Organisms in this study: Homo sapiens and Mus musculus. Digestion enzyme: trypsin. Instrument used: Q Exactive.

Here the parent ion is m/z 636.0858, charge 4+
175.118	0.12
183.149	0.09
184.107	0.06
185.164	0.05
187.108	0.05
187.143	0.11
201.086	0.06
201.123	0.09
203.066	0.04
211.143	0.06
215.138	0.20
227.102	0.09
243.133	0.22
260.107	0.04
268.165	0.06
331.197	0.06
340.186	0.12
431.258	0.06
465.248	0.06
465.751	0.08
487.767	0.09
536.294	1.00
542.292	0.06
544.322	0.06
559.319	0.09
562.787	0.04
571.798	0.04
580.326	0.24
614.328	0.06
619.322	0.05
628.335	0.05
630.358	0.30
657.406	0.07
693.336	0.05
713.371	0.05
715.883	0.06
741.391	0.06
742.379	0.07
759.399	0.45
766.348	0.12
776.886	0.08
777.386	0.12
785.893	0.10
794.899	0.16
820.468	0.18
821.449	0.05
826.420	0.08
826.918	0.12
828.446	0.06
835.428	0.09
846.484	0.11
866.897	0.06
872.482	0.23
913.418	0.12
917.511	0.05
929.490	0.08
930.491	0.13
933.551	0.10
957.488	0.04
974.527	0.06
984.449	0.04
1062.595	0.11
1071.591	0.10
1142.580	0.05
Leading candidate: QMSVKEDLDKVEPAVIEAQNAVK, good, 90%
Theoretical neutral mass: 2540.3156 Da
Explained intensity: 29%
Bond coverage: 8 of 22
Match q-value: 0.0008
Observed mass: 2540.314 Da
Order taken from the database: Q1-M2, S3-A14, A21-K23
Fragment matches:
260.107 b2
268.165 internal-PAV
431.258 y4
542.292 y5-NH3
559.319 y5
630.358 y6
693.336 b12-NH3(2+)
741.391 y7-H2O
742.379 b20(3+)
759.399 y7
776.886 b14-H2O(2+)
777.386 b14-NH3(2+)
785.893 b14(2+)
826.420 b15-H2O(2+)
826.918 b15-NH3(2+)
835.428 b15(2+)
872.482 y8
Further peaks fit a co-eluting peptide: LPEIYIQLQR, 2+, precursor 636.87. Ions: y1 175.118, b2 211.143, b3 340.186, y4 544.322, y5 657.406, y6 820.468, y7 933.551, y8 1062.595